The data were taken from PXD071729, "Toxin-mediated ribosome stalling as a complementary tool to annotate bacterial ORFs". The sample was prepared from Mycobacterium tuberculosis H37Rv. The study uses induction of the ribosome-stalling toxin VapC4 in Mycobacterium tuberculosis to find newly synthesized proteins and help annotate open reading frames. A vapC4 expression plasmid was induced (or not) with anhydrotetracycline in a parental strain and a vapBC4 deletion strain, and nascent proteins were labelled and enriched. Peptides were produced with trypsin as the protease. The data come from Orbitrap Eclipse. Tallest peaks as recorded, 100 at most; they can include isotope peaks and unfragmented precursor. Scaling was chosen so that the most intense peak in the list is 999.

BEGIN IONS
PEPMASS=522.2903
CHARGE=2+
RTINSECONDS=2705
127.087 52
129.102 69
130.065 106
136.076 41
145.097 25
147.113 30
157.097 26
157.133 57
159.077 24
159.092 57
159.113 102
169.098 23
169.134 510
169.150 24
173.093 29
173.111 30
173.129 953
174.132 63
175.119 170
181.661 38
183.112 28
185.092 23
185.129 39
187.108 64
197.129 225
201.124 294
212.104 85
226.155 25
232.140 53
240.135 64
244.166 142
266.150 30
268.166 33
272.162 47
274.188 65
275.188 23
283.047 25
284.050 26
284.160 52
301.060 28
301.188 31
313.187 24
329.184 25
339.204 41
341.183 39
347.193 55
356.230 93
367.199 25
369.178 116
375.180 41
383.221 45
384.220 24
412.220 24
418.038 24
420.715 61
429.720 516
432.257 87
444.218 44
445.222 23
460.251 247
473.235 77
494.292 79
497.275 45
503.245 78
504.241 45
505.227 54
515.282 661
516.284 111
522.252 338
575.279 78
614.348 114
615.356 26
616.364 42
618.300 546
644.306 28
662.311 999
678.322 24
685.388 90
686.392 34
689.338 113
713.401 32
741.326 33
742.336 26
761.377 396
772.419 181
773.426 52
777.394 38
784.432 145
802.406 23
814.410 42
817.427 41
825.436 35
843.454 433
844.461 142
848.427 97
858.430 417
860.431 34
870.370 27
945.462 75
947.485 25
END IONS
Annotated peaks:
m/z 129.10: y1-H2O
m/z 147.11: y1
m/z 173.13: a2
m/z 174.13: a2 isotope
m/z 183.11: b2-H2O
m/z 201.12: b2
m/z 240.14: int(PAA)
m/z 244.17: a3
m/z 268.17: int(AVP)
m/z 272.16: b3
m/z 329.18: y3-H2O
m/z 339.20: int(AVPA)
m/z 341.18: b4-H2O
m/z 347.19: y3
m/z 369.18: int(PAAE)
m/z 412.22: b5-H2O
m/z 497.28: y5-H2O
m/z 515.28: y5
m/z 516.28: y5 isotope
m/z 614.35: y6
m/z 615.36: y6 isotope
m/z 685.39: y7
m/z 686.39: y7 isotope
m/z 772.42: y8
m/z 773.43: y8 isotope
m/z 843.45: y9
m/z 844.46: y9 isotope
Proposed sequence: SIASAVPAAEK
Confidence: 99%
Modifications: none; Chemical formula: C45H78N12O16; Explained intensity: 35%; Bond coverage: 7 of 10; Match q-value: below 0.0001; Measured neutral mass: 1042.566 Da
Probable co-eluting peptide: VSPVSDGLDR, charge 2, m/z 522.77; its peaks: y1 175.12, b2 187.11, b3 284.16, y4 460.25, y5 575.28, y6 662.31, y7 761.38, y8 858.43, y9 945.46